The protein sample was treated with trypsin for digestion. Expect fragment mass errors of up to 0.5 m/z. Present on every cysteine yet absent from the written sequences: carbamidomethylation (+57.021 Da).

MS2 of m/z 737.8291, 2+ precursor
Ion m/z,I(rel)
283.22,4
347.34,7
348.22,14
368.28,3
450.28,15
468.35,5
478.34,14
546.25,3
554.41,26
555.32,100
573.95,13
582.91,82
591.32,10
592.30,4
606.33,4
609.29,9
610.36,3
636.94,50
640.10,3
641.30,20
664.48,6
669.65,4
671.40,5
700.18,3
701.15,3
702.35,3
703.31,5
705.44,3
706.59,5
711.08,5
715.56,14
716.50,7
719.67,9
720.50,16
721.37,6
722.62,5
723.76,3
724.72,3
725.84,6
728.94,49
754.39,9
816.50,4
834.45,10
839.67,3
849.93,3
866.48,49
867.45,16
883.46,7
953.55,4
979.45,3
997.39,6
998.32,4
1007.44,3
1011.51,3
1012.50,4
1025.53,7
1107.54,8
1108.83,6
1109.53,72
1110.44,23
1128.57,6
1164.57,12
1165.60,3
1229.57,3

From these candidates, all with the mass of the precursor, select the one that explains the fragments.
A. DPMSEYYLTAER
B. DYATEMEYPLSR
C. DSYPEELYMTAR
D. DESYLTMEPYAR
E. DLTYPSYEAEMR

Candidate C: DSYPEELYMTAR.

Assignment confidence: 99%
Peak assignments:
| m/z | ion |
|---|---|
| 347.34 | y3 |
| 478.34 | y4 |
| 641.30 | y5 |
| 754.39 | y6 |
| 883.46 | y7 |
| 1012.50 | y8 |
| 1109.53 | y9 |
| 555.32 | y9++ |
| 636.94 | y10++ |
| 834.45 | b7 |
| 997.39 | b8 |
| 1128.57 | b9 |
| 1229.57 | b10 |
| 348.22 | b3-H2O |
| 703.31 | b6-H2O |
| 979.45 | b8-H2O |
| 728.94 | p-H2O++ |
| 998.32 | b8 isotope |